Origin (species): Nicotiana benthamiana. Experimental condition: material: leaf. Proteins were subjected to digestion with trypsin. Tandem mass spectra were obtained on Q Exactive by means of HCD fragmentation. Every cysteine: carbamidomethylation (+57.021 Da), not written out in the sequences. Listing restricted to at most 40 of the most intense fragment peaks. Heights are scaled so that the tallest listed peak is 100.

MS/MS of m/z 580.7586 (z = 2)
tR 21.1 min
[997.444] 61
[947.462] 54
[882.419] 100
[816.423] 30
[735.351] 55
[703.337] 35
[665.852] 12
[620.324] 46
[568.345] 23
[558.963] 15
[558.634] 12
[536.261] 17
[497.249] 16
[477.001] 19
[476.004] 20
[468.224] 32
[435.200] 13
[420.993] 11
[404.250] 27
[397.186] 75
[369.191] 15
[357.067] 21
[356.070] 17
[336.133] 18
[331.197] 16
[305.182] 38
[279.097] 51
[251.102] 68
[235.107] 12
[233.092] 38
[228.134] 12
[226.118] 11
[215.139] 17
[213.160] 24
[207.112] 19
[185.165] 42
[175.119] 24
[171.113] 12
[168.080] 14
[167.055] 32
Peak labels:
a(2)	251.102
b(2)	279.097
y(3)	305.182
y(4)	404.250
y(6)	620.324
y(7)	735.351
y(8)	882.419
y(9)	997.444
Top candidate: YDFDSEVGTK (99%)
Modified residues: none
Chemical formula: C51H73N11O20
Monoisotopic mass: 1159.5033 Da
Precursor mass error: -0.6 ppm
Bond coverage: 6 of 9
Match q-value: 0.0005
Precursor neutral mass: 1159.503 Da